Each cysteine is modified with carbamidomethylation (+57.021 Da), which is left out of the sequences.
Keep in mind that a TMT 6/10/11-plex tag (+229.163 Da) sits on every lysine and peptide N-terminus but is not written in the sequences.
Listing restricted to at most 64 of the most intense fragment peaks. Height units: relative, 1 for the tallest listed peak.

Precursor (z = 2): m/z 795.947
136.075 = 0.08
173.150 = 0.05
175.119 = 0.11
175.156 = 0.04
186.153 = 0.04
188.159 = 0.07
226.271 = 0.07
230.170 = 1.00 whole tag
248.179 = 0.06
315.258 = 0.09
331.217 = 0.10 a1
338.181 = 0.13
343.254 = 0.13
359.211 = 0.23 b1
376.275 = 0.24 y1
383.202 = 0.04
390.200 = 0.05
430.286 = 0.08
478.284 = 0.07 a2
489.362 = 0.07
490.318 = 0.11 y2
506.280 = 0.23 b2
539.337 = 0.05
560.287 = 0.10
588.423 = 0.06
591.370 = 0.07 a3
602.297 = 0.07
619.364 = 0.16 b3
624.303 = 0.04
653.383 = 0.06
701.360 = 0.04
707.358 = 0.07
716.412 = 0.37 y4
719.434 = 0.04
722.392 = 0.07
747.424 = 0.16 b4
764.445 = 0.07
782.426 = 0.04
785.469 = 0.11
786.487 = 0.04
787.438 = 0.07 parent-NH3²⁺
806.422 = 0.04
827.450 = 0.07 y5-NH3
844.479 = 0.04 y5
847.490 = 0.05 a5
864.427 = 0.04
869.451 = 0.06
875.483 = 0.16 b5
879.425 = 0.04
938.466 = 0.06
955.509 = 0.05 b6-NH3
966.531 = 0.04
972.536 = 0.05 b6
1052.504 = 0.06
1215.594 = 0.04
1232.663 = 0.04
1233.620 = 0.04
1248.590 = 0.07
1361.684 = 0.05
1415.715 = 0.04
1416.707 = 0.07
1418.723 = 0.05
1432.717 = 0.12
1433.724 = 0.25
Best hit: EFIQQPENK
Confidence: very strong
Other contenders: none in contention
Modified residues: only the fixed ones
Share of listed intensity explained: 51%
Bond coverage: 8 of 8
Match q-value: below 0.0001
Source protein: Serine/threonine-protein kinase SMG1 (SMG1, Q96Q15)
Residues: 174-182
Neutral mass: 1589.879 Da

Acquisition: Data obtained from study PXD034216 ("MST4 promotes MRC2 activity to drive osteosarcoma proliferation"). The sample was sourced from Homo sapiens. Sample details: strain: SaOS-2; material: osteosarcoma cells; tmt mix: MST4 overexpression and empty vector control, three replicates each. Proteolysis was carried out with trypsin. The instrument was Orbitrap Fusion, and the fragmentation method was HCD.